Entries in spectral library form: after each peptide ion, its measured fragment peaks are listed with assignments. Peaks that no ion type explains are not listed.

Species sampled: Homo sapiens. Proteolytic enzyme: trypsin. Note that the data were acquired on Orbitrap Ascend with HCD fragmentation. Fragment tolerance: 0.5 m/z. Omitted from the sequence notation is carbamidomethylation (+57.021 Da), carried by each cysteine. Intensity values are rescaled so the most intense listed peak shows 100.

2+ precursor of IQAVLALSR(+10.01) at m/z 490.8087
185.1[9.0%] (y1)
225.1[7.3%] (b2-NH3)
242.2[16.5%] (b2)
313.1[13.2%] (b3)
385.2[7.5%] (y3)
425.2[19.2%] (y8-H2O^2)
456.3[20.4%] (y4)
569.4[26.0%] (y5)
668.5[22.6%] (y6)
739.5[100.0%] (y7)
740.4[4.9%] (y7 13C)
850.5[12.9%] (y8-NH3)
867.6[10.9%] (y8)
Estimated probability: 0.99

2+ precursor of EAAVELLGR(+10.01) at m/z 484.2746
167.1[23.5%] (y1-H2O)
185.0[64.2%] (y1)
201.1[25.1%] (b2)
353.1[16.8%] (b4-H2O)
355.2[76.7%] (y3)
468.2[55.1%] (y4)
482.3[24.7%] (b5-H2O)
579.3[17.1%] (y5-H2O)
597.4[100.0%] (y5)
613.3[19.1%] (b6)
696.5[40.0%] (y6)
726.5[17.8%] (b7)
767.5[36.9%] (y7)
Estimated probability: 0.99

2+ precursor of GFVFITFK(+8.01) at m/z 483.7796
120.1[78.1%] (imm. F)
137.2[14.1%] (y1-H2O)
155.2[14.5%] (y1)
177.1[100.0%] (a2)
205.1[25.2%] (b2)
284.2[5.1%] (y2-H2O)
302.1[29.8%] (y2)
304.2[6.7%] (b3)
385.2[2.8%] (y3-H2O)
403.2[50.2%] (y3)
404.3[1.8%] (y3 13C)
498.3[4.5%] (y4-H2O)
516.3[34.2%] (y4)
645.5[3.2%] (y5-H2O)
663.5[87.4%] (y5)
744.5[2.2%] (y6-H2O)
762.6[63.7%] (y6)
Estimated probability: 0.99

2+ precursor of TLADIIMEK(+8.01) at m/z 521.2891
137.1[8.8%] (y1-H2O)
155.2[5.3%] (y1)
187.1[100.0%] (a2)
215.1[20.3%] (b2)
268.2[4.9%] (b3-H2O)
415.2[19.5%] (y3)
514.2[3.9%] (b5)
528.3[10.4%] (y4)
641.4[11.8%] (y5)
756.5[19.8%] (y6)
827.4[81.0%] (y7)
940.6[5.3%] (y8)
Estimated probability: 0.99